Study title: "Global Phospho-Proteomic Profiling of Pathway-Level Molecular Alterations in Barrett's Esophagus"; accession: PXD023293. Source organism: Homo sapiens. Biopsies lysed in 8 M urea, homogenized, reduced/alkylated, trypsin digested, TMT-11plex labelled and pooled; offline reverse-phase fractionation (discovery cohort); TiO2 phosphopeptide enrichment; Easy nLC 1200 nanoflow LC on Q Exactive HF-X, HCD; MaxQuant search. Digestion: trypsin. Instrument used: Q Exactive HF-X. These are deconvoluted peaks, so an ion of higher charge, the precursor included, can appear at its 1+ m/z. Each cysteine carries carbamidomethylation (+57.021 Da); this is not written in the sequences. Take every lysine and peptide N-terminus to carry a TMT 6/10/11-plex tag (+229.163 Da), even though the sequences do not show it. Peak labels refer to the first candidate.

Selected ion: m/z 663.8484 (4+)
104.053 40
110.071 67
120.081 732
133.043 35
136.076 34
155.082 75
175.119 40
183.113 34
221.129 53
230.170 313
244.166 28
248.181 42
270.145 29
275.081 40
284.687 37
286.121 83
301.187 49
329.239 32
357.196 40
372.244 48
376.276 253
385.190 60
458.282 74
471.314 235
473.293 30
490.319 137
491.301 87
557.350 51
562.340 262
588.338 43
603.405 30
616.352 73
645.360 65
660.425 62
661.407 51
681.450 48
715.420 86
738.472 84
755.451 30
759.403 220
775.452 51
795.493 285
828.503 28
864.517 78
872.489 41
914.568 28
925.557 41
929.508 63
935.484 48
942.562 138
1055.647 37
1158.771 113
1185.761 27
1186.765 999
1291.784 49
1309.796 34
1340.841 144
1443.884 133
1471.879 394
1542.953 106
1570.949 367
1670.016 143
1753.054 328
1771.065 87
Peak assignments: 376.28 is y1 | 490.32 is y2 | 603.41 is y3 | 660.43 is y4 | 864.52 is y6 | 588.34 is b4 | 645.36 is b5 | 759.40 is b6 | 872.49 is b7 | 929.51 is b8 | 473.29 is y2-NH3 | 104.05 is imm M | 120.08 is imm F | 230.17 is intact tag
Peptide candidates:
  GIGMGNIGPAGM(+15.99)GMEGIGFGINK, 0.45
  GIGMGNIGPAGMGM(+15.99)EGIGFGINK, 0.45
The peaks do not settle the modification site.
Protein match: Heterogeneous nuclear ribonucleoprotein M (HNRNPM, P52272)
Organism: Homo sapiens